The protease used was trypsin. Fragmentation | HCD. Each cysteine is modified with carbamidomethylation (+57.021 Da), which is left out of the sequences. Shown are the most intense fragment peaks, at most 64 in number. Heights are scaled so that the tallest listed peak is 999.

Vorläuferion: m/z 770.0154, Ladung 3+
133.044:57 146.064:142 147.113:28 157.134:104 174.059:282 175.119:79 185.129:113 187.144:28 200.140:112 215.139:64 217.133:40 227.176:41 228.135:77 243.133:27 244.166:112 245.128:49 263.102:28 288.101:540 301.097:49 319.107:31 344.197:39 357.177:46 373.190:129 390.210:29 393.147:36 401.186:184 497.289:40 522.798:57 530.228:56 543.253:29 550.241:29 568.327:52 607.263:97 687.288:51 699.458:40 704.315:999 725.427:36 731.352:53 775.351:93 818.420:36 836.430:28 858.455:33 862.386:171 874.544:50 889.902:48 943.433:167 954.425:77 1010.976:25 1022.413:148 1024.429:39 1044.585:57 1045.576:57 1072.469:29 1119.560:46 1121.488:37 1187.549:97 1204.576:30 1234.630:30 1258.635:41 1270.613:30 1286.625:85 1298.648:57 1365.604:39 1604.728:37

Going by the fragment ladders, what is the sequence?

With m/z 770.0154 and charge 3+, the precursor has a neutral mass of 2307.024 Da.

Reading from the C-terminal end, the y series starts at water plus a proton (19.018):
y1 175.119: +156.101 = R
y3 390.210: +215.091 = possibly N + T, or Q + S (order not shown)
y4 550.241: +160.031 = C(+57.02)
y5 607.263: +57.022 = G
y6 704.315: +97.052 = P
y7 775.351: +71.036 = A
y8 862.386: +87.035 = S
y9 1022.413: +160.027 = C(+57.02)
y10 1121.488: +99.075 = V
y12 1365.604: +244.116 = possibly F + P, or L/I + M (order not shown)
Going from the last y ion to the whole peptide (MH+): 942.43 = a gap of unknown composition

The b-ion series, read from the N-terminus, with a start of 1.007 (one proton):
b1 174.059: +173.052 = M with the terminal +42.01
b2 288.101: +114.042 = N
b3 401.186: +113.085 = L/I
b4 530.228: +129.042 = E
b? 943.433: +413.205 = a gap of unknown composition
b? 1187.549: +244.116 = possibly F + P, or L/I + M (order not shown)
b? 1286.625: +99.076 = V
b? 1604.728: +318.103 = a gap of unknown composition

That gives [Acetyl]-MNLE[gap 413.205][gap 244.116]VCSAPGC[gap 215.091]R; these steps do not settle the rest. Leu and Ile weigh the same, so both are written L.

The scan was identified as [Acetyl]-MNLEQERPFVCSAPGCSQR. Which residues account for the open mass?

413.205: QER, 413.202 by calculation
244.116: PF, 244.121 by calculation
215.091: SQ, 215.091 by calculation
Total: 2307.019 Da calculated, 2307.024 Da from the precursor.

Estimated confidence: very strong, 99%
Identified fragments:
704.315	y(6)
288.101	b(2)
174.059	b(1)
401.186	b(3)
862.386	y(8)
943.433	b(7)
1022.413	y(9)
146.064	a(1)
373.190	a(3)
200.140	int. NL-CO
607.263	y(5)
1187.549	b(9)
775.351	y(7)
1286.625	b(10)
175.119	y(1)
954.425	y(16)++
228.135	int. NL
215.139	int. LE-CO
133.044	C(cam) immonium
530.228	b(4)
687.288	y(6)-NH3
245.128	int. PF
301.097	int. CSA-H2O
889.902	y(15)++
357.177	int. NLE
1258.635	a(10)
217.133	int. PF-CO
344.197	int. PFV
1365.604	y(12)
1121.488	y(10)
1604.728	b(13)
319.107	int. CSA
543.253	int. EQER
550.241	y(4)
390.210	y(3)
243.133	int. LE
1010.976	y(17)++